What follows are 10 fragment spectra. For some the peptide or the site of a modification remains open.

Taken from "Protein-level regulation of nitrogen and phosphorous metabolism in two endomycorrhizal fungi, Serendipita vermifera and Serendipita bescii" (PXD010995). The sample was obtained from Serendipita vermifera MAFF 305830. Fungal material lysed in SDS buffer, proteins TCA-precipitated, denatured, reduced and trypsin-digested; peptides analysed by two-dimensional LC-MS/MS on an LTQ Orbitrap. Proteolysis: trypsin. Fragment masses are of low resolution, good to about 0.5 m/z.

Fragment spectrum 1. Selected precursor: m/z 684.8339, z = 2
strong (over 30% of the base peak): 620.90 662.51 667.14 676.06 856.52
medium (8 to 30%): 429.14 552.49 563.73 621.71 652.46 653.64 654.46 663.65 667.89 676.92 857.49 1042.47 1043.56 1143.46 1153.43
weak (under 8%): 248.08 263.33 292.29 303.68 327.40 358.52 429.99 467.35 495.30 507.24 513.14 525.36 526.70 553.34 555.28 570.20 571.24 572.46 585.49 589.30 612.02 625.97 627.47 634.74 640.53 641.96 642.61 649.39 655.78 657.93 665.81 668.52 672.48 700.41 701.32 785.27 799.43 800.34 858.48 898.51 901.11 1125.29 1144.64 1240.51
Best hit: [+57.0215]-APTWGFPYGSTK
How sure: moderate, 70%
Measured neutral mass: 1367.653 Da
Explained peaks:
248.08	y2
555.28	y5
652.46	y6
799.43	y7
856.52	y8
429.14	y8 2+
1042.47	y9
1143.46	y10
1240.51	y11
620.90	y11 2+
513.14	b4
570.20	b5
495.30	b4-H2O
676.06	precursor-H2O 2+
857.49	y8 13C
1144.64	y10 13C

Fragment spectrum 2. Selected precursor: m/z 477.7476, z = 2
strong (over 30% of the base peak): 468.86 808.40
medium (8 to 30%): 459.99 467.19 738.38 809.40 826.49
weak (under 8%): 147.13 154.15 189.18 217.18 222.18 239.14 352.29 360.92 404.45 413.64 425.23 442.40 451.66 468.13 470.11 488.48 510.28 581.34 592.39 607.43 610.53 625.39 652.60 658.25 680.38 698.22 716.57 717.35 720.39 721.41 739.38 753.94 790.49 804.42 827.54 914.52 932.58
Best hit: SEIDNVKK with a sodium ion in place of a proton (+21.982 Da); the site is not settled
How sure: high, 90%
Protein match: Keratin, type II cytoskeletal 1 (KRT1, P04264); Species: Homo sapiens; Measured neutral mass: 953.481 Da
Explained peaks:
147.13	y1
488.48	y4
716.57	y6
239.14	b2
467.19	b4
680.38	b6
808.40	b7
468.86	precursor-H2O 2+
468.13	b4 13C
809.40	b7 13C

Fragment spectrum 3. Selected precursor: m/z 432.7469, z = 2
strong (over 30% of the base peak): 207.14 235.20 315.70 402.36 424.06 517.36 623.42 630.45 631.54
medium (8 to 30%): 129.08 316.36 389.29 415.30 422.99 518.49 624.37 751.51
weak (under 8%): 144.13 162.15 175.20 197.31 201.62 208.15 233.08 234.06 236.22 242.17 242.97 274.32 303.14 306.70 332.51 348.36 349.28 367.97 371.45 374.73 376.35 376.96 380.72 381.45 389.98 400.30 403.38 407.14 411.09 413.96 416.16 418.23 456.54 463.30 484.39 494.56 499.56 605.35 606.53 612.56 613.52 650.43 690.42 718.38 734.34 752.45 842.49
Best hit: IQEFLSK
How sure: moderate, 80%
Measured neutral mass: 863.479 Da
Explained peaks:
494.56	y4
623.42	y5
751.51	y6
242.17	b2
371.45	b3
129.08	y1-H2O
424.06	precursor-H2O 2+
624.37	y5 13C
752.45	y6 13C

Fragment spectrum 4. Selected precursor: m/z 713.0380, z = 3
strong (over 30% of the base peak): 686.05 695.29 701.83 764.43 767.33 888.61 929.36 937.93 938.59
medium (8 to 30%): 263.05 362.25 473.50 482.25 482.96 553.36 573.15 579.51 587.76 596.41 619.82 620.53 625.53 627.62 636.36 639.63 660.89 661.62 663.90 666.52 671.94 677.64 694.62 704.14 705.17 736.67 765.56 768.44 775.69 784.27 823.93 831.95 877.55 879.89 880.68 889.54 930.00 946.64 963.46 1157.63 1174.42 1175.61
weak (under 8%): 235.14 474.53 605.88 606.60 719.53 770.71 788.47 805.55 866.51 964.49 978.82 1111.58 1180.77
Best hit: VYVIDKVENNPVTINDHPA
How sure: very high, 99%
Precursor error: +3.3 ppm; Protein match: Glyoxal oxidase (M408DRAFT_73415, A0A0C2WIC0); Species: Serendipita vermifera; Measured neutral mass: 2136.092 Da; Order taken from the database: V1-Y2, D5-V7, N15-A19
Explained peaks:
553.36	y5
666.52	y6
767.33	y7
866.51	y8
963.46	y9
482.25	y9 2+
596.41	y11 2+
660.89	y12 2+
831.95	y15 2+
888.61	y16 2+
937.93	y17 2+
263.05	b2
362.25	b3
946.64	b8
636.36	b11 2+
686.05	b12 2+
736.67	b13 2+
235.14	a2
1174.42	b10 or y11-NH3
768.44	y7 13C
964.49	y9 13C

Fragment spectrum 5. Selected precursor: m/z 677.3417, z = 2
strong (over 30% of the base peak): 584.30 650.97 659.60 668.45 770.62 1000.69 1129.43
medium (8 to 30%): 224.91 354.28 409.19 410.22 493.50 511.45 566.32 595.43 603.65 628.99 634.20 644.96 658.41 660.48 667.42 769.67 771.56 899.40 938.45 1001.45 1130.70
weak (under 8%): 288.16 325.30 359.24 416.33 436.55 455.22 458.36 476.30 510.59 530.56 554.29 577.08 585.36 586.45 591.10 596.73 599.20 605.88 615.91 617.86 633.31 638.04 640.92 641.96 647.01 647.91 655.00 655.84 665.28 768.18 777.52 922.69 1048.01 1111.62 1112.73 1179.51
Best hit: SHETEPSGIGALR
How sure: very high, 99%
Precursor error: +0.3 ppm; Protein match: Carbohydrate-binding module family 50 protein (M408DRAFT_236138, A0A0C2X035); Species: Serendipita vermifera; Measured neutral mass: 1352.669 Da; Order taken from the database: P6-S7, G8-I9
Explained peaks:
288.16	y2
359.24	y3
416.33	y4
770.62	y8
899.40	y9
1000.69	y10
1129.43	y11
634.20	y12 2+
224.91	b2
354.28	b3
455.22	b4
584.30	b5
768.18	b7
938.45	b9
1179.51	b12
511.45	y5-H2O
1111.62	y11-H2O
566.32	b5-H2O
668.45	precursor-H2O 2+
585.36	b5 13C
771.56	y8 13C

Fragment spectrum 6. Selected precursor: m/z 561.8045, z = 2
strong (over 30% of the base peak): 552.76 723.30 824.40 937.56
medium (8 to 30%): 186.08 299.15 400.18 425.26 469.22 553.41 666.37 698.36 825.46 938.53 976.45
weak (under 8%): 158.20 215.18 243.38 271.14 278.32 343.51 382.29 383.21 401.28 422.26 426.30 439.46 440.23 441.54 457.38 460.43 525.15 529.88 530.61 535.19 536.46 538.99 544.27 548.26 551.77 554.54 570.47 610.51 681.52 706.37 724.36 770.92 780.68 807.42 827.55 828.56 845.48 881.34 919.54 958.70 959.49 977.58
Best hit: [+57.0215]-GAITGLQFMK
How sure: moderate, 65%
Measured neutral mass: 1121.594 Da
Explained peaks:
425.26	y3
666.37	y5
723.30	y6
824.40	y7
937.56	y8
469.22	y8 2+
186.08	b2
299.15	b3
400.18	b4
457.38	b5
570.47	b6
698.36	b7
845.48	b8
976.45	b9
535.19	y4-H2O
382.29	b4-H2O
440.23	b5-NH3
552.76	precursor-H2O 2+
383.21	b4-H2O 13C
401.28	b4 13C
426.30	y3 13C
724.36	y6 13C
825.46	y7 13C
938.53	y8 13C
977.58	b9 13C

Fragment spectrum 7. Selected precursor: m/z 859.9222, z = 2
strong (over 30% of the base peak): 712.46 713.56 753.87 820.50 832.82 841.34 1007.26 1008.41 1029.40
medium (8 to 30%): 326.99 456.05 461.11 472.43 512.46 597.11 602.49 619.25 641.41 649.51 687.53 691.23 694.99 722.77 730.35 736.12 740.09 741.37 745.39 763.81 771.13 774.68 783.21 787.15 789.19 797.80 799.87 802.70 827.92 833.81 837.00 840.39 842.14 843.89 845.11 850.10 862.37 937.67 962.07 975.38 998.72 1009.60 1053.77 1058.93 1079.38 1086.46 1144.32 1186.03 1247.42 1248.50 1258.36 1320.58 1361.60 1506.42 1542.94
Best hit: LVFTNDPQYFPLDK plus a sodium ion in place of a proton (+21.982 Da), site not determined
How sure: high, 90%
Protein match: Probable alpha/beta-glucosidase agdC (M408DRAFT_328656, A0A0C2XLJ6); Species: Serendipita vermifera; Measured neutral mass: 1717.830 Da
Explained peaks:
472.43	y4
619.25	y5
456.05	y7 2+
1007.26	y8
1144.32	y9
1258.36	y10
1506.42	y12
753.87	y12 2+
461.11	b4
712.46	b6
1247.42	b10
713.56	b6 13C

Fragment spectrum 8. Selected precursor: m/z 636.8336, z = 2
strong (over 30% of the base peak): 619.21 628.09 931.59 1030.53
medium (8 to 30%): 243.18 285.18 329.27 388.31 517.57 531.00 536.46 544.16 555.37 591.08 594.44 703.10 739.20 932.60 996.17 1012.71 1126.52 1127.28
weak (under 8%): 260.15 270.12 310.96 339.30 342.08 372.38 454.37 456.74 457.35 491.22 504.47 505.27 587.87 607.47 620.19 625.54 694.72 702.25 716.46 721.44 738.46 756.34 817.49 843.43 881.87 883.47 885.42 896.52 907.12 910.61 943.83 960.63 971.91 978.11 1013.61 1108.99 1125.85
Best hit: [+57.0215]-GQVDLWEQIK
How sure: low, 50%
Measured neutral mass: 1271.653 Da
Explained peaks:
260.15	y2
388.31	y3
517.57	y4
931.59	y7
1030.53	y8
243.18	b2
457.35	b4
756.34	b6
885.42	b7
1126.52	b9
1012.71	y8-H2O
738.46	b6-H2O
628.09	precursor-H2O 2+
932.60	y7 13C

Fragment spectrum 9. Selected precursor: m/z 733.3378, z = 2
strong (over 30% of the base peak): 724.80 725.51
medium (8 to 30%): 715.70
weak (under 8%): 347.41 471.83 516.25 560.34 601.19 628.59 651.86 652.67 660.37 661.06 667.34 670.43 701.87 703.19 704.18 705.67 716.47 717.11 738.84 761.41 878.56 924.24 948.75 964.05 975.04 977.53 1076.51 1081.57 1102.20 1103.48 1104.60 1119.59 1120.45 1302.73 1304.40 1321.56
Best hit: QTC[+57.0215]VVSSYGDVTK and a sodium ion in place of a proton (+21.982 Da), position not fixed by the fragments
How sure: low, 40%
Measured neutral mass: 1464.661 Da
Explained peaks:
347.41	y3
878.56	y8
977.53	y9
1119.59	b10
724.80	precursor-H2O 2+
1120.45	b10 13C

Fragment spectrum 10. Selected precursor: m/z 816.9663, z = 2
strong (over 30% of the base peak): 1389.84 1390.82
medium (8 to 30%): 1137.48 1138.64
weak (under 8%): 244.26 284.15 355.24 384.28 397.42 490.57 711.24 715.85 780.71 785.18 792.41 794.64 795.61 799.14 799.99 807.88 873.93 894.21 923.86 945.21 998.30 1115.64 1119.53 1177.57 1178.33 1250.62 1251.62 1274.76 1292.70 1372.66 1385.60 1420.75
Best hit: unknown
Measured neutral mass: 1631.918 Da